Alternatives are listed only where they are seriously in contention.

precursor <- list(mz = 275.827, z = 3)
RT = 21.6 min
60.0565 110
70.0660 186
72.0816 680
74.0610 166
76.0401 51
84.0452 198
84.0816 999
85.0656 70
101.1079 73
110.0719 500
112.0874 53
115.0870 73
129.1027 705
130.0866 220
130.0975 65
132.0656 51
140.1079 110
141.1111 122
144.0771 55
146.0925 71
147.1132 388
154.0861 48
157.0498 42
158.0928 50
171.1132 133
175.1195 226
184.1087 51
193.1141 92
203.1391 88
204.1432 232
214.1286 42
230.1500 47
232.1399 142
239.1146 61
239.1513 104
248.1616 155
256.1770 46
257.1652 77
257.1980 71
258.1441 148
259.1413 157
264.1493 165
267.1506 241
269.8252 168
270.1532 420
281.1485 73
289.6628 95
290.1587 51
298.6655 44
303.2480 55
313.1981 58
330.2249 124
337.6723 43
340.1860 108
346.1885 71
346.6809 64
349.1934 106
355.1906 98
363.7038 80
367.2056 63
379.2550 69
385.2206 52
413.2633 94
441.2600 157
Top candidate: VRGQHTK [firm, 99%]
PTMs: none; Molecular formula: C34H60N14O10; Calculated monoisotopic mass: 824.4617 Da; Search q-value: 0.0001; Protein match: Small ribosomal subunit protein uS13 (RPS18, P62269); Residues: 131-137; Neutral mass: 824.459 Da; Order not fixed by the main ion series: none
Identified fragments: 72.0816 [immonium V] | 74.0610 [y1(2+)] | 84.0452 [immonium Q-NH3] | 84.0816 [immonium K-NH3] | 101.1079 [immonium K] | 110.0719 [immonium H] | 112.0874 [immonium R-NH3] | 129.1027 [y1-H2O] | 130.0866 [y1-NH3] | 147.1132 [y1] | 184.1087 [y3-H2O(2+)] | 193.1141 [y3(2+)] | 214.1286 [internal-RG] | 230.1500 [y2-H2O] | 239.1146 [internal-HT] | 239.1513 [b2-NH3] | 248.1616 [y2] | 256.1770 [b2] | 269.8252 [precursor-H2O(3+)] | 270.1532 [precursor-NH3(3+)] | 281.1485 [b5-NH3(2+)] | 289.6628 [b5(2+)] | 313.1981 [b3] | 340.1860 [b6(2+)] | 355.1906 [y6-NH3(2+)] | 363.7038 [y6(2+)] | 367.2056 [y3-H2O] | 385.2206 [y3] | 413.2633 [a4] | 441.2600 [b4]

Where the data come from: Sample species: Homo sapiens. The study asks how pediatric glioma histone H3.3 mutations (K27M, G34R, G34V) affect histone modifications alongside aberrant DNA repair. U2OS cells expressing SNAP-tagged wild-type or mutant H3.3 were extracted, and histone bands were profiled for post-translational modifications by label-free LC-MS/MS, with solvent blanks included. Sample details: strain: U2OS; material: cells (histone gel bands from total extract). Peptides were produced with trypsin as the protease. These are HCD spectra acquired on Q Exactive HF.